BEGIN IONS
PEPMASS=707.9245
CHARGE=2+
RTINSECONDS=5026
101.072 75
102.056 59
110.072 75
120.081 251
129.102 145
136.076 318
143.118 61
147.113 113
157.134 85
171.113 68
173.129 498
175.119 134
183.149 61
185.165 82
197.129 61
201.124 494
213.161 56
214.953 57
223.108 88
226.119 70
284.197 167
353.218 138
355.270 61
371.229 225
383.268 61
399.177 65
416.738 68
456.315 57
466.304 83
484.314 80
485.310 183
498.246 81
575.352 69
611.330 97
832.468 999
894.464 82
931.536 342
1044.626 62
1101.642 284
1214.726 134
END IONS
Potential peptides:
#1 TVIGIVPFSAALAR (90%)
Mods: none
Chemical formula: C66H111N17O17
Calculated monoisotopic mass: 1413.8344 Da
Error: +0.0 ppm
Share of listed intensity explained: 71%
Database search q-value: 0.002
Source protein: YdbS-like PH domain-containing protein (Esi_0343_0032, D7FYG7)
Protein's organism: Ectocarpus siliculosus
Order not shown by the fragments: T1-V2, P7-A13
Explained peaks: 120.08 = Imm-F, 143.12 = internal IG-CO, 171.11 = internal IG, 173.13 = a2, 175.12 = y1, 185.17 = internal VI-CO, 197.13 = internal VP, 201.12 = b2, 213.16 = internal VI, 284.20 = internal IGI, 353.22 = b4-H2O, 371.23 = b4, 383.27 = internal VIGI, 416.74 = y8^2+, 456.32 = a5, 466.30 = b5-H2O, 484.31 = b5, 832.47 = y8, 931.54 = y9, 1044.63 = y10, 1101.64 = y11, 1214.73 = y12

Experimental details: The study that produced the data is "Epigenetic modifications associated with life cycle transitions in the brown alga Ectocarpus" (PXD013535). The sample was prepared from Ectocarpus siliculosus. Sample conditions: strain: Ec32; material: histones from isolated nuclei; extract: acid-extracted histones, SDS-PAGE gel band, protease digest. The digest was prepared with trypsin. Which instrument and fragmentation? Q Exactive HF-X and HCD.